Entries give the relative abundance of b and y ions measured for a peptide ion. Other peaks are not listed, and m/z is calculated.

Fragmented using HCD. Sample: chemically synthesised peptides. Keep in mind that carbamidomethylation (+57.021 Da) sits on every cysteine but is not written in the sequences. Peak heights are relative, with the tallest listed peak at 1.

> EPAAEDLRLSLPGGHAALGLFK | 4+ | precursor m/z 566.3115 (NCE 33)
```text
147.113 : 0.24 (y1)
294.181 : 0.24 (y2)
356.538 : 0.06 (y11^3)
428.756 : 0.22 (y8^2)
457.266 : 0.09 (y9^2)
464.287 : 0.10 (y4)
485.777 : 0.05 (y10^2)
512.972 : 0.02 (y15^3)
534.303 : 1.00 (y11^2)
550.667 : 0.74 (y16^3)
577.371 : 0.09 (y5)
589.009 : 0.52 (y17^3)
590.846 : 0.06 (y12^2)
632.023 : 0.81 (y18^3)
634.362 : 0.02 (y13^2)
648.408 : 0.27 (y6)
655.702 : 0.76 (y19^3)
679.381 : 0.77 (y20^3)
690.904 : 0.02 (y14^2)
711.732 : 0.02 (y21^3)
719.445 : 0.44 (y7)
825.496 : 0.05 (y16^2)
883.010 : 0.02 (y17^2)
913.525 : 0.06 (y9)
947.531 : 0.07 (y18^2)
970.547 : 0.20 (y10)
983.049 : 0.03 (y19^2)
1018.568 : 0.02 (y20^2)
1067.600 : 0.20 (y11)
```

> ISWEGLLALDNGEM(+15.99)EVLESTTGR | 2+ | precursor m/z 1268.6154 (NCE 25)
```text
175.119 : 0.04 (y1)
232.140 : 0.08 (y2)
333.188 : 0.07 (y3)
434.236 : 0.08 (y4)
521.268 : 0.26 (y5)
573.267 : 0.10 (b5)
650.310 : 0.16 (y6)
686.351 : 0.20 (b6)
763.394 : 0.26 (y7)
799.435 : 0.13 (b7)
862.463 : 0.04 (y8)
870.472 : 0.21 (b8)
983.556 : 0.10 (b9)
1075.518 : 0.04 (y20^2)
1098.583 : 0.06 (b10)
1138.541 : 0.04 (y10)
1168.557 : 0.06 (y21^2)
1269.647 : 1.00 (b12)
1324.605 : 0.08 (y12)
1438.648 : 0.15 (y13)
1553.675 : 0.25 (y14)
1666.759 : 0.17 (y15)
1737.796 : 0.18 (y16)
1850.880 : 0.06 (y17)
```

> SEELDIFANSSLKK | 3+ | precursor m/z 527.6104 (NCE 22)
```text
147.113 : 0.01 (y1)
217.082 : 0.30 (b2)
275.208 : 0.01 (y2)
338.703 : 0.01 (y6^2)
346.124 : 0.07 (b3)
374.222 : 0.02 (y7^2)
447.756 : 0.03 (y8^2)
459.209 : 0.02 (b4)
475.324 : 0.01 (y4)
504.298 : 0.03 (y9^2)
561.811 : 0.10 (y10^2)
574.235 : 0.02 (b5)
618.353 : 0.21 (y11^2)
676.399 : 0.03 (y6)
682.875 : 1.00 (y12^2)
687.320 : 0.02 (b6)
747.396 : 0.08 (y13^2)
834.388 : 0.01 (b7)
894.504 : 0.04 (y8)
1007.588 : 0.01 (y9)
1122.615 : 0.01 (y10)
```

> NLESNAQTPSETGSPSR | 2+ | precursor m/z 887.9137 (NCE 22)
```text
175.119 : 0.03 (y1)
228.134 : 0.21 (b2)
262.151 : 0.01 (y2)
357.177 : 0.15 (b3)
359.204 : 0.25 (y3)
444.209 : 0.07 (b4)
446.236 : 0.05 (y4)
503.257 : 0.12 (y5)
558.252 : 0.05 (b5)
573.773 : 0.01 (y11^2)
604.305 : 0.15 (y6)
609.291 : 0.01 (y12^2)
629.289 : 0.21 (b6)
666.313 : 0.01 (y13^2)
709.829 : 0.05 (y14^2)
733.348 : 0.03 (y7)
757.348 : 0.17 (b7)
774.350 : 0.18 (y15^2)
820.380 : 0.02 (y8)
830.892 : 0.03 (y16^2)
858.395 : 0.34 (b8)
917.432 : 1.00 (y9)
955.448 : 0.01 (b9)
1018.480 : 0.47 (y10)
1042.480 : 0.01 (b10)
1146.539 : 0.25 (y11)
1171.523 : 0.04 (b11)
1217.576 : 0.13 (y12)
1272.570 : 0.03 (b12)
1329.592 : 0.01 (b13)
1331.619 : 0.08 (y13)
1416.624 : 0.06 (b14)
1418.651 : 0.17 (y14)
1547.693 : 0.05 (y15)
1600.708 : 0.01 (b16)
```

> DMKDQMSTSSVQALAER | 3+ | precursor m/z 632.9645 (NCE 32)
```text
175.119 : 0.21 (y1)
244.645 : 0.03 (y4^2)
247.075 : 0.05 (b2)
304.162 : 0.10 (y2)
309.631 : 0.01 (b5^2)
344.193 : 0.04 (y6^2)
375.151 : 0.03 (b6^2)
375.199 : 0.35 (y3)
393.727 : 0.02 (y7^2)
418.667 : 0.04 (b7^2)
469.191 : 0.02 (b8^2)
488.283 : 0.43 (y4)
490.197 : 0.05 (b4)
556.223 : 0.01 (b10^2)
559.320 : 0.75 (y5)
618.255 : 0.16 (b5)
669.787 : 0.01 (b12^2)
687.378 : 1.00 (y6)
749.296 : 0.16 (b6)
786.447 : 0.20 (y7)
825.909 : 0.02 (y15^2)
836.328 : 0.06 (b7)
873.479 : 0.19 (y8)
937.375 : 0.04 (b8)
960.511 : 0.16 (y9)
1024.407 : 0.02 (b9)
1061.559 : 0.05 (y10)
1111.439 : 0.03 (b10)
1148.591 : 0.03 (y11)
1210.508 : 0.01 (b11)
```

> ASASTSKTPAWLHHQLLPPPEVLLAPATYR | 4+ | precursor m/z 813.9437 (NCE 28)
```text
175.119 : 0.05 (y1)
304.164 : 0.13 (y5^2)
338.182 : 0.01 (y2)
339.682 : 0.02 (y6^2)
418.193 : 0.01 (b5)
439.230 : 0.01 (y3)
510.267 : 0.03 (y4)
535.271 : 0.03 (b15^3)
572.965 : 0.05 (b16^3)
607.320 : 1.00 (y5)
610.660 : 0.11 (b17^3)
643.011 : 0.11 (b18^3)
663.874 : 0.08 (y12^2)
675.362 : 0.03 (b19^3)
678.357 : 0.55 (y6)
712.401 : 0.07 (y13^2)
734.368 : 0.05 (b8)
738.373 : 0.03 (b14^2)
750.727 : 0.16 (b21^3)
783.750 : 0.07 (b22^3)
791.441 : 0.43 (y7)
802.402 : 0.11 (b15^2)
858.944 : 0.15 (b16^2)
904.525 : 0.13 (y8)
915.487 : 0.94 (b17^2)
964.013 : 0.12 (b18^2)
972.531 : 0.07 (b28^3)
1003.594 : 0.05 (y9)
1008.554 : 0.01 (y27^3)
1012.539 : 0.04 (b19^2)
1125.587 : 0.29 (b21^2)
1132.636 : 0.03 (y10)
1175.121 : 0.13 (b22^2)
1229.689 : 0.06 (y11)
1231.663 : 0.06 (b23^2)
1338.680 : 0.02 (b13)
1829.966 : 0.08 (b17)
```

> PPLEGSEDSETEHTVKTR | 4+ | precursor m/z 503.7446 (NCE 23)
```text
175.119 : 0.01 (y1)
276.167 : 0.01 (y2)
302.692 : 0.01 (y5^2)
308.197 : 0.04 (b3)
324.514 : 0.05 (y8^3)
367.528 : 0.05 (y9^3)
371.222 : 0.05 (y6^2)
396.539 : 0.38 (y10^3)
404.262 : 0.03 (y3)
434.881 : 0.30 (y11^3)
435.743 : 0.11 (y7^2)
437.239 : 0.11 (b4)
477.895 : 0.07 (y12^3)
486.267 : 1.00 (y8^2)
494.261 : 0.21 (b5)
506.906 : 0.05 (y13^3)
525.913 : 0.01 (y14^3)
550.788 : 0.60 (y9^2)
581.293 : 0.38 (b6)
594.304 : 0.81 (y10^2)
604.378 : 0.02 (y5)
606.622 : 0.01 (y16^3)
638.973 : 0.13 (y17^3)
651.818 : 0.91 (y11^2)
710.336 : 0.33 (b7)
716.339 : 0.09 (y12^2)
741.437 : 0.01 (y6)
825.362 : 0.39 (b8)
912.395 : 0.08 (b9)
1041.437 : 0.02 (b10)
```

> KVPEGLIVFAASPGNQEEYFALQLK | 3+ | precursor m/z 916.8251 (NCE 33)
```text
147.113 : 0.42 (y1)
228.171 : 0.08 (b2)
260.197 : 0.39 (y2)
388.255 : 0.35 (y3)
418.766 : 0.16 (b8^2)
492.300 : 0.13 (b9^2)
501.340 : 0.36 (y4)
511.287 : 0.17 (b5)
572.377 : 0.39 (y5)
624.372 : 0.16 (b6)
719.445 : 0.46 (y6)
737.456 : 0.33 (b7)
768.888 : 1.00 (y13^2)
812.404 : 0.12 (y14^2)
836.524 : 0.61 (b8)
882.508 : 0.38 (y7)
983.592 : 0.34 (b9)
1011.551 : 0.47 (y8)
1054.630 : 0.20 (b10)
1125.667 : 0.11 (b11)
1140.594 : 0.44 (y9)
1212.699 : 0.27 (b12)
1268.652 : 0.15 (y10)
1382.695 : 0.08 (y11)
1439.717 : 0.16 (y12)
1536.769 : 0.51 (y13)
1623.801 : 0.09 (y14)
```

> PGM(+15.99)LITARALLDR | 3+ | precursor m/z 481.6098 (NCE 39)
```text
155.081 : 0.41 (b2)
175.119 : 1.00 (y1)
290.146 : 0.05 (y2)
302.117 : 0.26 (b3)
372.230 : 0.03 (y6^2)
403.230 : 0.08 (y3)
407.748 : 0.13 (y7^2)
415.201 : 0.06 (b4)
428.739 : 0.01 (b8^2)
458.272 : 0.25 (y8^2)
514.814 : 0.33 (y9^2)
516.314 : 0.07 (y4)
528.285 : 0.01 (b5)
571.356 : 0.45 (y10^2)
577.342 : 0.01 (b11^2)
587.351 : 0.15 (y5)
644.874 : 0.05 (y11^2)
673.385 : 0.18 (y12^2)
915.537 : 0.01 (y8)
```

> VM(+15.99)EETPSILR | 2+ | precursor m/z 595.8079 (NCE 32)
```text
175.119 : 0.09 (y1)
247.111 : 0.36 (b2)
288.203 : 0.06 (y2)
293.190 : 0.03 (y5^2)
343.713 : 0.01 (y6^2)
376.154 : 0.11 (b3)
401.287 : 0.02 (y3)
488.319 : 0.03 (y4)
505.196 : 0.04 (b4)
546.274 : 0.13 (y9^2)
585.372 : 0.59 (y5)
606.244 : 0.01 (b5)
686.420 : 0.38 (y6)
815.462 : 0.34 (y7)
944.505 : 1.00 (y8)
1091.540 : 0.04 (y9)
```